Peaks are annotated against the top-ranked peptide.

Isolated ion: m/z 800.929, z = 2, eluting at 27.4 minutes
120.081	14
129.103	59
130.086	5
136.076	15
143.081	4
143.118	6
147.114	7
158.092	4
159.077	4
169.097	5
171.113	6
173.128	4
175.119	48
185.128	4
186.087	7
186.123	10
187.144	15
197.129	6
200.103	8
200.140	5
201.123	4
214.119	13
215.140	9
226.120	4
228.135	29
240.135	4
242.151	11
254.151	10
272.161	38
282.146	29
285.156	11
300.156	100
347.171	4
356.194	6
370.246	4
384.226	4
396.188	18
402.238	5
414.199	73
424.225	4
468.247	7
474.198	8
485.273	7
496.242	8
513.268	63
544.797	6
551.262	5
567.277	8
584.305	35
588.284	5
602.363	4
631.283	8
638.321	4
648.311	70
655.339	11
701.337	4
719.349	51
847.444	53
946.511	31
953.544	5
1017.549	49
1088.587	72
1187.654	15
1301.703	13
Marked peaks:
y1: 175.119
y3: 347.171
y5: 551.262
y6: 648.311
y7: 719.349
y8: 847.444
y8++: 424.225
y9: 946.511
y10: 1017.549
y11: 1088.587
y11++: 544.797
y12: 1187.654
y13: 1301.703
b3: 300.156
b4: 414.199
b5: 513.268
b6: 584.305
b7: 655.339
b10: 953.544
y1-NH3: 158.092
y6-NH3: 631.283
y7-H2O: 701.337
b3-H2O: 282.146
b4-H2O: 396.188
b5-NH3: 496.242
b6-NH3: 567.277
b7-NH3: 638.321
a2: 159.077
a3: 272.161
a5: 485.273
int AA: 143.081
int VA-CO: 143.118
int AP: 169.097
int VA: 171.113
int NV-CO: 186.123
int TL-CO: 187.144
int TL-H2O: 197.129
int KA: 200.140
int NV: 214.119
int TL: 215.140
int APG: 226.120
int LN: 228.135
int VAA: 242.151
int NVA: 285.156
int NVAA: 356.194
int AAVK: 370.246
int PGFGD: 474.198
imm F: 120.081
Assignment: (fo)-GTLNVAAVKAPGFGDR
Assignment confidence: low
Could also be: GT(fo)LNVAAVKAPGFGDR (very low)
Too few site-determining ions to place the modification firmly.
Neutral mass: 1599.843 Da

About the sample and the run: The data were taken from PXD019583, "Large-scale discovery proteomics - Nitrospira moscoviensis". Organism(s): Nitrospira moscoviensis. Enzyme used for proteolysis: trypsin. Instrument for these spectra: Q Exactive.